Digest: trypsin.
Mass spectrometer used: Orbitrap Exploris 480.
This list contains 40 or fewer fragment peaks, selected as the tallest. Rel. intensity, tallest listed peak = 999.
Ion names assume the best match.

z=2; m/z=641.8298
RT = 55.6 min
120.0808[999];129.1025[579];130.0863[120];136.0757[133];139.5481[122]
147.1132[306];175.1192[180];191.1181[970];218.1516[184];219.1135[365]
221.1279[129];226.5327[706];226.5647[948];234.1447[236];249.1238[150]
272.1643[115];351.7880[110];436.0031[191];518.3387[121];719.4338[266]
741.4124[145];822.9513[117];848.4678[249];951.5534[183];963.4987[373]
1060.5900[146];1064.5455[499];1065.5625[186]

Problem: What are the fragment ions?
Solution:
120.0808 → immonium F
129.1025 → y1-H2O
130.0863 → y1-NH3
147.1132 → y1
191.1181 → a2
219.1135 → b2
221.1279 → int FT-CO
234.1447 → y2
249.1238 → int FT
719.4338 → y7
848.4678 → y8
963.4987 → y9
1064.5455 → y10

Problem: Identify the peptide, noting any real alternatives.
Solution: AFTDETTGLLSK
Conf.: 99%
Close rivals: -

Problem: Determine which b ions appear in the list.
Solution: b2.

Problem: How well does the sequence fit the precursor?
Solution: Using the theoretical m/z of 641.8299, one obtains an error of -0.2 ppm.

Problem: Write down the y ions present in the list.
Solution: y1, y2, y7, y8, y9 and y10.